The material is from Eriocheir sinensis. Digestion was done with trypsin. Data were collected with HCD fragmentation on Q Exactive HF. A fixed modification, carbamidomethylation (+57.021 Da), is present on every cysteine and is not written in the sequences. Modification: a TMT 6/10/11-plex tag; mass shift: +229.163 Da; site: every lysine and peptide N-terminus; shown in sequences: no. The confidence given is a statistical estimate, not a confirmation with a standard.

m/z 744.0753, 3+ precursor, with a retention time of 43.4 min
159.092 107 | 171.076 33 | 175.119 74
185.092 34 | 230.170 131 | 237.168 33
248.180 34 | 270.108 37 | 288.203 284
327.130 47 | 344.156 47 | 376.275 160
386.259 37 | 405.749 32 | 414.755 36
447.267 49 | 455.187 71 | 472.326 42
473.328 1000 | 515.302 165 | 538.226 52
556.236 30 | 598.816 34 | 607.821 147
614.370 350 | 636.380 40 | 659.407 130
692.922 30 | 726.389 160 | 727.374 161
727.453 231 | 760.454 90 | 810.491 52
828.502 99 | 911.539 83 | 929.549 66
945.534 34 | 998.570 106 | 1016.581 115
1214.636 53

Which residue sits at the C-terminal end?
Lysine [K].

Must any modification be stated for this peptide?
Yes, report deamidation on N11.

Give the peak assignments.
159.09 [imm. W]; 185.09 [internal SP]; 230.17 [tag ion]; 237.17 [y2++]; 270.11 [internal PGN[Deamidated]]; 327.13 [internal PGN[Deamidated]G]; 376.28 [y1]; 386.26 [b2]; 455.19 [internal PGN[Deamidated]GQ]; 473.33 [y2]; 515.30 [b3]; 556.24 [internal PGN[Deamidated]GQT]; 598.82 [y9-H2O++]; 607.82 [y9++]; 614.37 [b4]; 659.41 [y3]; 727.45 [b5]; 760.45 [y4]; 810.49 [b6-H2O]; 828.50 [b6]; 911.54 [b7-H2O]; 929.55 [b7]; 945.53 [y6]; 998.57 [b8-H2O]; 1016.58 [b8]; 1214.64 [y9]

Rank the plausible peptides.
GVEVITTSPGN[Deamidated]GQTWPK
Match confidence: 95%

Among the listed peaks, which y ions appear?
y1, y2, y3, y4, y6 and y9.

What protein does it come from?
peptidylprolyl isomerase (A0AAU7EA32), residues 2 to 18.

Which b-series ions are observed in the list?
b2, b3, b4, b5, b6, b7 and b8.

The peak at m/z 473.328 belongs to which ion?
The identity of the m/z 473.328 peak is y2: the last 2 residues (PK), charge 1+.